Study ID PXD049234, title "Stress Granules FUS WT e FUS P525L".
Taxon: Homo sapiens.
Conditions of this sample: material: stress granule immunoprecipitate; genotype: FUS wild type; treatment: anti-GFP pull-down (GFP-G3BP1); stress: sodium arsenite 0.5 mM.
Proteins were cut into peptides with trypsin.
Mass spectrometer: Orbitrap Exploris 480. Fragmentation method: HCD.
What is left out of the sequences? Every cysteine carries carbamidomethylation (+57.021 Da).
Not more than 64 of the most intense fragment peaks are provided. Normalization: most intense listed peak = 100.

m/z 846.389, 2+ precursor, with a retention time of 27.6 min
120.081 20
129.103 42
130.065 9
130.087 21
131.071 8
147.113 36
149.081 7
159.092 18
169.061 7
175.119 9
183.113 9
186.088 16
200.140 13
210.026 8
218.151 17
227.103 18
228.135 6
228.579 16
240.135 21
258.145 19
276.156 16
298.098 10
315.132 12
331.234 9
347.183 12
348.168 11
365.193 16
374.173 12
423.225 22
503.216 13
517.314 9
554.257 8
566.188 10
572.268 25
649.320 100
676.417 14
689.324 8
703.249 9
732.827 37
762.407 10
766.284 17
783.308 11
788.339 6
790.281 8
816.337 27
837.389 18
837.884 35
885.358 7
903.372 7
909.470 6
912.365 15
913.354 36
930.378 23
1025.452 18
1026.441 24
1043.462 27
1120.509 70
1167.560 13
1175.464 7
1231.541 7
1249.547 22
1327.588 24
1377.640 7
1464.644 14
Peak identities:
147.113 y1 +K
276.156 y2 +E
423.225 y3 +F
649.320 y5 +PE
762.407 y6 +I
909.470 y7 +F
1167.560 y9 +EE
1327.588 y10 +C
1464.644 y11 +H
732.827 y11++
228.135 b2 +QV
365.193 b3 +H
783.308 b6 +CEE
930.378 b7 +F
1043.462 b8 +I
129.103 y1-H2O
130.087 y1-NH3
258.145 y2-H2O
347.183 b3-H2O
348.168 b3-NH3
766.284 b6-NH3
912.365 b7-H2O
913.354 b7-NH3
1025.452 b8-H2O
1026.441 b8-NH3
200.140 a2
837.389 p-H2O++
837.884 p-NH3++
227.103 int(PE)
298.098 int(HC)
374.173 int(PEF)
503.216 int(PEFE)
566.188 int(CEEF)
120.081 F immonium
Candidates, best first:
  QVHCEEFIPEFEK, 99%
Calculated mass: 1690.7661 Da | Explained intensity: 64% | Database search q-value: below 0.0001 | Source protein: Tubulin--tyrosine ligase-like protein 12 (TTLL12, Q14166) | Position in protein: 525-537 | Protein's organism: Homo sapiens | Observed mass: 1690.763 Da